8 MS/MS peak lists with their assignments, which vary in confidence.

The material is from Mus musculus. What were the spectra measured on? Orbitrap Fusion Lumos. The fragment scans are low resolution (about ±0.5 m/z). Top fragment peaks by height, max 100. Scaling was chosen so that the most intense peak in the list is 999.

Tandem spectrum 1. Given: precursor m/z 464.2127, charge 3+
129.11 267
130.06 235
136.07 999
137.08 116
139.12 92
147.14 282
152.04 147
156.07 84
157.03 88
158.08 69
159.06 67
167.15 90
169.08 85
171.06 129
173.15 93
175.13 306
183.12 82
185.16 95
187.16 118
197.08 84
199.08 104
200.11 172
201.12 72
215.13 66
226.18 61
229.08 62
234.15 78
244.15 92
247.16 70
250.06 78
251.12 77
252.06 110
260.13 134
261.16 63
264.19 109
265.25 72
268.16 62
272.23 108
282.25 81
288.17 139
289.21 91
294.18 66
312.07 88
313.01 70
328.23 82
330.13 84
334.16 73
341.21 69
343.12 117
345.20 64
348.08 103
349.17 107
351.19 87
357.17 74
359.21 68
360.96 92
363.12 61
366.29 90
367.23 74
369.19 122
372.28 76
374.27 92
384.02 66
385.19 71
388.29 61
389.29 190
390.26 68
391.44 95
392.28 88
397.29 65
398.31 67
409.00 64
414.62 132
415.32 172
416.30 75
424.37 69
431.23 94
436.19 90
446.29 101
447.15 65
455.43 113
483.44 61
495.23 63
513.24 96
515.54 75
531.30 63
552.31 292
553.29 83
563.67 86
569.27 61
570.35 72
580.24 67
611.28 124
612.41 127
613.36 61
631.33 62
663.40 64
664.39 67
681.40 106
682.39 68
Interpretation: KAS(ph)EDVEYTLR (prob. 0.99)
Formula: C56H92N15O24P; Bonds covered: 7 of 10
Annotation: Y immonium = 136.07 | y1 = 175.13 | y4 = 552.31 | y3 = 389.29 | b2 = 200.11 | y2 = 288.17 | b5 = 611.28 | b3-H2O = 349.17 | y5 = 681.40 | b5-H3PO4 or y8++ = 513.24 | y4 iso1 = 553.29 | b2-NH3 = 183.12 | y5++ = 341.21 | y3 iso1 = 390.26

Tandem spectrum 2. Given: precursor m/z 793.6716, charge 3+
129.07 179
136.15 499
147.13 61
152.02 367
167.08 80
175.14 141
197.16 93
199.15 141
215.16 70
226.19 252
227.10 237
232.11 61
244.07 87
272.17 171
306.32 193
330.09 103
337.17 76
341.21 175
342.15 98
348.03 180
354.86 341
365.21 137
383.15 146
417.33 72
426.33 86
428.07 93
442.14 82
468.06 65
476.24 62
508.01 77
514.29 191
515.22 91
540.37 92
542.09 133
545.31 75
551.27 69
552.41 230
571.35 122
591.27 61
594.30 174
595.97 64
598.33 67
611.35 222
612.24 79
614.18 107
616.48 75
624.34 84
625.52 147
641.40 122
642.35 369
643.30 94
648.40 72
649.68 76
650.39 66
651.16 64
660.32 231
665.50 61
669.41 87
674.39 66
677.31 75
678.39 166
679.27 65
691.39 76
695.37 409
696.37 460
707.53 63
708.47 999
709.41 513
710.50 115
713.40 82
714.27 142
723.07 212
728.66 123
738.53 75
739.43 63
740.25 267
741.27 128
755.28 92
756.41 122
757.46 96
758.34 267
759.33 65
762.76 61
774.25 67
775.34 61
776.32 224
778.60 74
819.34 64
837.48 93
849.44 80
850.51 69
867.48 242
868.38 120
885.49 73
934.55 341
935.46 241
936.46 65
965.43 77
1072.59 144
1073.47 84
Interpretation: RDSTEAPKPES(ph)S(ph)PEPPPGQGR (prob. 0.65); else RDS(ph)TEAPKPESS(ph)PEPPPGQGR (prob. 0.20); else RDST(ph)EAPKPESS(ph)PEPPPGQGR (prob. 0.05)
Annotation (top candidate): y7 = 708.47 | y7 iso1 = 709.41 | b6-H2O = 642.35 | y7++ = 354.86 | y9 = 934.55 | b8-H2O = 867.48 | y9 iso1 = 935.46 | b6 = 660.32 | y6 = 611.35 | b13-H3PO4++ or b12++ = 723.07 | y6++ = 306.32 | y5 = 514.29 | a1 = 129.07 | b3-H2O = 341.21 | y6-NH3 = 594.30 | b2 = 272.17 | b12-H2O++ = 714.27 | y1 = 175.14 | b8-H2O iso1 = 868.38 | y8 = 837.48 | a2 = 244.07 | y6 iso1 = 612.24 | y7-NH3 = 691.39 | b8 = 885.49 | y4 = 417.33 | y2-NH3 = 215.16 | y10++ = 551.27 | y12-H3PO4++ = 650.39 | y8-H2O = 819.34 | y2 = 232.11

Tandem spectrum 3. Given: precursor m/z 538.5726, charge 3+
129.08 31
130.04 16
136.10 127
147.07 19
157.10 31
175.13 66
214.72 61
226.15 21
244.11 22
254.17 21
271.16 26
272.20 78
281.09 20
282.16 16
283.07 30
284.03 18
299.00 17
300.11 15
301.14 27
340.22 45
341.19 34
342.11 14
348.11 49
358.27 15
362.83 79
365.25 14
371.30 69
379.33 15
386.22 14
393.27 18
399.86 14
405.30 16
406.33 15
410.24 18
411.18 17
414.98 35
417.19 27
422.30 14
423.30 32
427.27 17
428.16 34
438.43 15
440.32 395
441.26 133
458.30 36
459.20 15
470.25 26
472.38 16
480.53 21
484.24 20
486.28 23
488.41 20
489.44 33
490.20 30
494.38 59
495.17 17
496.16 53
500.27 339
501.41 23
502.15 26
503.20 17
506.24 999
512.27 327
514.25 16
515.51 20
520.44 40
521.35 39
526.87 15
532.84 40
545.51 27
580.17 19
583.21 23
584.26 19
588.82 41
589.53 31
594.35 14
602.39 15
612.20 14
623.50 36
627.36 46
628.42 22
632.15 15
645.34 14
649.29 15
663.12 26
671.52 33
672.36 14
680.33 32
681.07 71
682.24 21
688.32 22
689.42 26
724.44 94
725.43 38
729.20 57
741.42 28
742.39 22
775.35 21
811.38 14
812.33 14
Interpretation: RNSS(ph)SSSSPSERPR (prob. 0.40); else RNS(ph)SSSSSPSERPR (prob. 0.30); else RNSSS(ph)SSSPSERPR (prob. 0.20)
Annotation (top candidate): precursor-H3PO4+++ = 506.24 | b2++ = 136.10 | y6-NH3 = 724.44 | y2 = 272.20 | y1 = 175.13 | y6-NH3 iso1 = 725.43 | a1 = 129.08 | y6 = 741.42 | b6-H3PO4++ = 301.14 | b2 = 271.16 | b7-H3PO4 = 688.32 | b8-H3PO4 = 775.35

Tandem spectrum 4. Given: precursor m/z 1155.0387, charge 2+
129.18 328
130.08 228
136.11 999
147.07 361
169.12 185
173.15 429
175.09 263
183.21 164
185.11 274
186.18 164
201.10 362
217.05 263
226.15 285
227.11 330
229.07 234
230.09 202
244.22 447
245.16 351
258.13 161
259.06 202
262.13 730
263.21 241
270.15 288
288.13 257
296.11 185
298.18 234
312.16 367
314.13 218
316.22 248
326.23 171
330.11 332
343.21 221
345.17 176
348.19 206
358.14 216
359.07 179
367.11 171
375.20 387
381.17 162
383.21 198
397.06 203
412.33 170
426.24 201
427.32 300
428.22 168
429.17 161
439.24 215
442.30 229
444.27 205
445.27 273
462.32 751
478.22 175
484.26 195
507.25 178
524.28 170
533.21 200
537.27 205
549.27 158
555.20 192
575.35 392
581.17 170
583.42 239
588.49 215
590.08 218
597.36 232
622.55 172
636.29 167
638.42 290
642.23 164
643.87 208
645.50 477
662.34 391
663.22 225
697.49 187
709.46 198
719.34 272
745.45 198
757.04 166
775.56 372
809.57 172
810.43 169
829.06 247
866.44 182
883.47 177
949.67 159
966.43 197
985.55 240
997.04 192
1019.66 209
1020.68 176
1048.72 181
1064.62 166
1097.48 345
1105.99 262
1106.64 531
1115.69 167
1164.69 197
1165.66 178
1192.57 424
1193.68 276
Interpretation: DS(ph)GPESPGRTPEPFLSLSLDK (prob. 0.70); else DSGPES(ph)PGRTPEPFLSLSLDK (prob. 0.20); else DSGPESPGRT(ph)PEPFLSLSLDK (prob. 0.10)
Annotation (top candidate): y4 = 462.32 | y2 = 262.13 | b13-H3PO4++ = 645.50 | b12-H3PO4 = 1192.57 | y5 = 575.35 | y6 = 662.34 | y3 = 375.20 | y7 or b15-H3PO4++ = 775.56 | a3 = 312.16 | y1 = 147.07 | y20++ = 1097.48 | y1-H2O = 129.18 | b12-H3PO4 iso1 = 1193.68 | b2-H3PO4 = 185.11 | y15++ = 829.06 | y18++ = 985.55 | y3-NH3 = 358.14 | y9 = 1019.66 | y4-H2O = 444.27 | b10-H3PO4 = 966.43 | b6-H3PO4 = 555.20

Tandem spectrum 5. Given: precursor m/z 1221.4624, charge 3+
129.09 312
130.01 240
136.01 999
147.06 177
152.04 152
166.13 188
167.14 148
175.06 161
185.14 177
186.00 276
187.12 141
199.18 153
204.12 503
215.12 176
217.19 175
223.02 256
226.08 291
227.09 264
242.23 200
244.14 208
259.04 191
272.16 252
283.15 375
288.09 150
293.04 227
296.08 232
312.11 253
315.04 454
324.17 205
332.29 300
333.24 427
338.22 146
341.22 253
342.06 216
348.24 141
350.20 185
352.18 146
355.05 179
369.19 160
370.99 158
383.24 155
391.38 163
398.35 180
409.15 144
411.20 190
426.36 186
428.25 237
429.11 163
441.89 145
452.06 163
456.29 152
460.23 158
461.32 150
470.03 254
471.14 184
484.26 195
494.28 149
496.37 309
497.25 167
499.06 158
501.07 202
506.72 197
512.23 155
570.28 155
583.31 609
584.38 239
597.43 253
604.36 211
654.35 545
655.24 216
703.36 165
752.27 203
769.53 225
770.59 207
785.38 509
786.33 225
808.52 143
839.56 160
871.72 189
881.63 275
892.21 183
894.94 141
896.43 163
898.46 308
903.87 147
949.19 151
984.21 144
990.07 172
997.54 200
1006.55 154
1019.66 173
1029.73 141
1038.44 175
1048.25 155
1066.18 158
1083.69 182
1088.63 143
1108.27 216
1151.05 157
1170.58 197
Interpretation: none found

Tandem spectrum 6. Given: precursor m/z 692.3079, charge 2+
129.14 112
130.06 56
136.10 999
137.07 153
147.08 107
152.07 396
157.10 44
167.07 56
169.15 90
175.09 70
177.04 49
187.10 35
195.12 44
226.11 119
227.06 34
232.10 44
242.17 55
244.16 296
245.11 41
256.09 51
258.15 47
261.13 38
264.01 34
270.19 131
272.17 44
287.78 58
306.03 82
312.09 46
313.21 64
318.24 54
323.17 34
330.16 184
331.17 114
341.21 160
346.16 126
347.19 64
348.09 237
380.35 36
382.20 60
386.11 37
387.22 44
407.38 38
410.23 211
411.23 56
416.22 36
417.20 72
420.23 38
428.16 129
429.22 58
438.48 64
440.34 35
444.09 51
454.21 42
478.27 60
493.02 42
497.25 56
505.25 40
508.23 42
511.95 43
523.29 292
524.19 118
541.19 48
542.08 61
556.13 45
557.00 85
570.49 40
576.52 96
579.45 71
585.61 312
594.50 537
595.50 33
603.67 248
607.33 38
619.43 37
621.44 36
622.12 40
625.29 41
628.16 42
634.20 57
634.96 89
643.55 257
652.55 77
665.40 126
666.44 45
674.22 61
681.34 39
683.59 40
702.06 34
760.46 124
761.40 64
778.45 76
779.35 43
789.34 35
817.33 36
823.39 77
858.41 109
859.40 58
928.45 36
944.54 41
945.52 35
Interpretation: RLPSS(ph)PAS(ph)PSPK (prob. 0.80); else RLPSS(ph)PASPS(ph)PK (prob. 0.15)
Annotation (top candidate): y2 = 244.16 | b5-H3PO4 = 523.29 | precursor-H3PO4++ = 643.55 | y4-H2O = 410.23 | b2 = 270.19 | y4 = 428.16 | y7-H3PO4 = 665.40 | b7-H3PO4++ = 346.16 | y2-H2O = 226.11 | b5-H3PO4 iso1 = 524.19 | y3 = 331.17 | a1 = 129.14 | b8-H3PO4 = 858.41 | y1 = 147.08 | y3-H2O = 313.21 | b8-H3PO4 iso1 = 859.40 | y5-H3PO4 = 497.25 | a2 = 242.17 | y7-H3PO4 iso1 = 666.44 | b4 = 454.21 | b7 = 789.34

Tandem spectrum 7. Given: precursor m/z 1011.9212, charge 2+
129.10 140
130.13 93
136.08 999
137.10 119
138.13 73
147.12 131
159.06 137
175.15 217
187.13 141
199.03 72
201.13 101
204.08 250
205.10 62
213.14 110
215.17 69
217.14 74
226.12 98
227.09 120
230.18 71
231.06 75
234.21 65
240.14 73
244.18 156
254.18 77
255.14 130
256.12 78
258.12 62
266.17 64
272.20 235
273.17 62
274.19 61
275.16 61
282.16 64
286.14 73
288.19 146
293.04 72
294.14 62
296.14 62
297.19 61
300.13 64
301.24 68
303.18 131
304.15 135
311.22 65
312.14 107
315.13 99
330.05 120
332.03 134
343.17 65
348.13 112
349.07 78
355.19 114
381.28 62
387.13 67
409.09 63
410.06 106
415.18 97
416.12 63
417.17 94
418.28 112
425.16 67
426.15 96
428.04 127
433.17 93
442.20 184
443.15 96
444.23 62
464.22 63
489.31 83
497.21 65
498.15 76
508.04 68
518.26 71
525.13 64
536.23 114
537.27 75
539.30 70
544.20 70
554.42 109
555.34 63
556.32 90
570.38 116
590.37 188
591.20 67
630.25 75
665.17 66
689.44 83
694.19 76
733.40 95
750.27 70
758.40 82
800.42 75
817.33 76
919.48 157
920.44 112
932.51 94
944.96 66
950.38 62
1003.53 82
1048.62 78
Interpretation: MT(ph)DSFTEQADQVTADVGK (prob. 0.45); else MTDS(ph)FTEQADQVTADVGK (prob. 0.30); else MTDSFT(ph)EQADQVTADVGK (prob. 0.25)
Annotation (top candidate): y2 = 204.08 | y6 = 590.37 | y2-NH3 = 187.13 | y1-H2O = 129.10 | y1 = 147.12 | y3 = 303.18 | b3 = 428.04 | b3-H3PO4 = 330.05 | y4 = 418.28 | b3-H2O = 410.06 | b4-H3PO4 = 417.17 | y9 = 932.51 | y5 = 489.31 | y7 = 689.44 | y10 = 1003.53 | y8-NH3 = 800.42 | y3-NH3 = 286.14 | b2-H3PO4 = 215.17 | y6 iso1 = 591.20 | b6-H3PO4 = 665.17

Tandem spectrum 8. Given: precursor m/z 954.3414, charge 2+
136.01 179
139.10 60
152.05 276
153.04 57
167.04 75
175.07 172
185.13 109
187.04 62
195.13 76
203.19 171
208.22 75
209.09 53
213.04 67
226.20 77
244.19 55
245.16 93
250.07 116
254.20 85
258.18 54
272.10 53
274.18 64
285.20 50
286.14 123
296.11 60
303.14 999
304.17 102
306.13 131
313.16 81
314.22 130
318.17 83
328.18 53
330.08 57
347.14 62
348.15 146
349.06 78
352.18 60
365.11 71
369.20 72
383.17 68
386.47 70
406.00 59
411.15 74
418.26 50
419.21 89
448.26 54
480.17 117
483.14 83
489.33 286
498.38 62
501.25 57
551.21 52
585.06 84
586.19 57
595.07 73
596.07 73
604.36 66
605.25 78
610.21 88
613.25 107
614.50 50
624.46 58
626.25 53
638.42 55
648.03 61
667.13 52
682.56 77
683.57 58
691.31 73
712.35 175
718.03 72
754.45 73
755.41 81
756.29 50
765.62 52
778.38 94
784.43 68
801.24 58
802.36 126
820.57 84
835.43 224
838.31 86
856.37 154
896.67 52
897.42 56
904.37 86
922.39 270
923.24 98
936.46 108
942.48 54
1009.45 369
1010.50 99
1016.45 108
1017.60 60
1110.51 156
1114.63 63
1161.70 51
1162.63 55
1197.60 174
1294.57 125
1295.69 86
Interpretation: SDDES(ph)PSTSSGSSDADQR (prob. 0.99)
Formula: C67H107N22O41P; Bonds covered: 14 of 17
Annotation: y2 = 303.14 | y10 = 1009.45 | y4 = 489.33 | y9 = 922.39 | y8 = 835.43 | y12 = 1197.60 | y1 or a2 = 175.07 | b2 = 203.19 | y11 = 1110.51 | y13 = 1294.57 | y2-NH3 = 286.14 | b2-H2O = 185.13 | b6-H3PO4 = 613.25 | y10 iso1 = 1010.50 | y9 iso1 = 923.24 | y7 = 778.38 | a4 = 419.21 | y13 iso1 = 1295.69 | y9-H2O = 904.37 | b3 = 318.17 | y6 = 691.31 | b5-H2O = 596.07 | y5 = 604.36 | b8-H3PO4 = 801.24 | y3 = 418.26 | y2-H2O = 285.20